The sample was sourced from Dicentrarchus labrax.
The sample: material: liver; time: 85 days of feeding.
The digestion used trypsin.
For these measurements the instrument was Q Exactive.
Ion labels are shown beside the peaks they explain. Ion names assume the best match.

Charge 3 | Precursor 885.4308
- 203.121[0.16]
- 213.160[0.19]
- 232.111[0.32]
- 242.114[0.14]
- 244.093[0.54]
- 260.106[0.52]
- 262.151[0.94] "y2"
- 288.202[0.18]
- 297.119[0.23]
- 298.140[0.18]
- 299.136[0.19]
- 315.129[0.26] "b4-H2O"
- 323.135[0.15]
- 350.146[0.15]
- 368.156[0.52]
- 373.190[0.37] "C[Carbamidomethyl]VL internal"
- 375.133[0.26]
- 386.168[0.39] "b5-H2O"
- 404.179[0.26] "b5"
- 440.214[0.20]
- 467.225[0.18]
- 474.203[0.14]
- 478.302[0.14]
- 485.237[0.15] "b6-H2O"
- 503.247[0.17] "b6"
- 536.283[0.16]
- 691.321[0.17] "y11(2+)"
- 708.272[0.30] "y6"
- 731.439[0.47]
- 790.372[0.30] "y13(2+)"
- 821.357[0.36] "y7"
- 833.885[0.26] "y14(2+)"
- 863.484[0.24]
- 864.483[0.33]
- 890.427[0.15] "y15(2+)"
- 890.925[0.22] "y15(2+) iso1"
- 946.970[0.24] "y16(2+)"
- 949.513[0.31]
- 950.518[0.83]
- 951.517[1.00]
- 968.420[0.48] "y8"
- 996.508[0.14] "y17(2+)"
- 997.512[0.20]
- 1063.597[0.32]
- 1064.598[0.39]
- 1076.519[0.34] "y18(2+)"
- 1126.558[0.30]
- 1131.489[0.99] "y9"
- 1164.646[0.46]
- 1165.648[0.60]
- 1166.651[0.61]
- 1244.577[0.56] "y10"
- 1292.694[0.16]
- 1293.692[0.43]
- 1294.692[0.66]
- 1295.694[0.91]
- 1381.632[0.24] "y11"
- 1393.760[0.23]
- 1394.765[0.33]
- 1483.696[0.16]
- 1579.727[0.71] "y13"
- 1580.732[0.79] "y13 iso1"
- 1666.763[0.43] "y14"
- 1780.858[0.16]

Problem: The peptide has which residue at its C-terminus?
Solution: Arginine (R)

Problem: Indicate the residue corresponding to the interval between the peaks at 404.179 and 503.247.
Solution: The match is valine (V): gap 99.068, residue mass 99.068.

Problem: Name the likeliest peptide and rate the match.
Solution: SGSTAVC[Carbamidomethyl]VLLSPTHLYFINC[Carbamidomethyl]GDSR
Certainty: very high, 99%
Next best: -

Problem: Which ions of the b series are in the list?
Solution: b5 and b6.

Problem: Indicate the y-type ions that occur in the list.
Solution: y2, y6, y7, y8, y9, y10, y11, y13, y14, y15, y16, y17 and y18.

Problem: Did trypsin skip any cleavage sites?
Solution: Zero missed sites.

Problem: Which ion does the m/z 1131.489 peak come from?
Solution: The ion y9 gives the peak at m/z 1131.489; it corresponds to the last 9 residues (YFINCGDSR), charge 1+.